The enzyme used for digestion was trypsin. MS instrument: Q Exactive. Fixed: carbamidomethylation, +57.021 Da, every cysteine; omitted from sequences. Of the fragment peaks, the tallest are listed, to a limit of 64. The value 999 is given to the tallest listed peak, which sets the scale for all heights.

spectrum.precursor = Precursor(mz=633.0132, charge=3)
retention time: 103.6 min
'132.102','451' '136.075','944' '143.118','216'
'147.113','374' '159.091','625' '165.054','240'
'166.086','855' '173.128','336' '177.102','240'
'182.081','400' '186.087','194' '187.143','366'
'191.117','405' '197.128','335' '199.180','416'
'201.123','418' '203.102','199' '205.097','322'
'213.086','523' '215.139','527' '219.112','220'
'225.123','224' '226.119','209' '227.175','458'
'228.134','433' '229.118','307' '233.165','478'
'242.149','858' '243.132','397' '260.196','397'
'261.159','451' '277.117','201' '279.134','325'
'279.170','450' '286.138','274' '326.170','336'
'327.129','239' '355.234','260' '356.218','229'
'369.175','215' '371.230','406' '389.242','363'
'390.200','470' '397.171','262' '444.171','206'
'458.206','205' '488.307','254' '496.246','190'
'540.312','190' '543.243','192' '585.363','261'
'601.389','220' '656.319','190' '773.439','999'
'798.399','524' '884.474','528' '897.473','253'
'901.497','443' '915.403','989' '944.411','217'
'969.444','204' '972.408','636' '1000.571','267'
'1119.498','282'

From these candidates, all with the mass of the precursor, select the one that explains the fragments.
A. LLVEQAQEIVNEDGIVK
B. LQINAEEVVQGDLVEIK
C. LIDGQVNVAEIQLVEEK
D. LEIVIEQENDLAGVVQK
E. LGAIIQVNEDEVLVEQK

LQINAEEVVQGDLVEIK, option B.

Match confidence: 99%
Fragment assignments: 147.11 [y1]; 260.20 [y2]; 389.24 [y3]; 488.31 [y4]; 601.39 [y5]; 773.44 [y7]; 901.50 [y8]; 1000.57 [y9]; 242.15 [b2]; 355.23 [b3]; 540.31 [b5]; 798.40 [b7]; 897.47 [b8]; 371.23 [y3-H2O]; 884.47 [y8-NH3]; 225.12 [b2-NH3]; 286.14 [internal GDL]; 444.17 [internal NAEE]